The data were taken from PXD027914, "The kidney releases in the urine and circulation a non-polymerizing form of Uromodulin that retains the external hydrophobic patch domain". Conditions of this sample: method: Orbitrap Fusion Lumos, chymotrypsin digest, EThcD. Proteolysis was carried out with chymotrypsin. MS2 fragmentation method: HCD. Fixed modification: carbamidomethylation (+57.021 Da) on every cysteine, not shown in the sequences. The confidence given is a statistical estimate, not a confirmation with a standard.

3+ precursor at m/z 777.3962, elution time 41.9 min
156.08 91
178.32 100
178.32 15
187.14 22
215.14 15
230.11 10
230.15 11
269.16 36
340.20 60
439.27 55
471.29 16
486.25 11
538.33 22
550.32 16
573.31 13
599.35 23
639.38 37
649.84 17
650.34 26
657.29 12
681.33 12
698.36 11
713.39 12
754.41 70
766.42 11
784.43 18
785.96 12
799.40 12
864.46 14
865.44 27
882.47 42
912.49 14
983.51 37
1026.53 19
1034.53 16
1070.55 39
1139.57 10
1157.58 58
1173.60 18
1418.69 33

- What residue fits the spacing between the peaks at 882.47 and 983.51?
  Spacing 101.04 -> threonine (T), residue mass 101.05.

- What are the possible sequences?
  ITKQQNAQGGFSSTQDTVVALH
Assignment confidence: firm, 99%

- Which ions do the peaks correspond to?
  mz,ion
156.08,y1
269.16,y2
340.20,y3
439.27,y4
538.33,y5
639.38,y6
754.41,y7
882.47,y8
983.51,y9
1070.55,y10
1157.58,y11
681.33,y13²⁺
1418.69,y14
215.14,b2
471.29,b4
599.35,b5
713.39,b6
784.43,b7
912.49,b8
1026.53,b10
1173.60,b11
864.46,y8-H2O
865.44,y8-NH3
1139.57,y11-H2O
766.42,b7-H2O
187.14,a2
230.11,TQ internal
230.15,TK internal

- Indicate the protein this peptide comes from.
  Alpha-2-macroglobulin (A2M, P01023), residues 1238 to 1259.

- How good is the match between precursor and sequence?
  By calculation the m/z is 777.3960, which means an error of +0.2 ppm.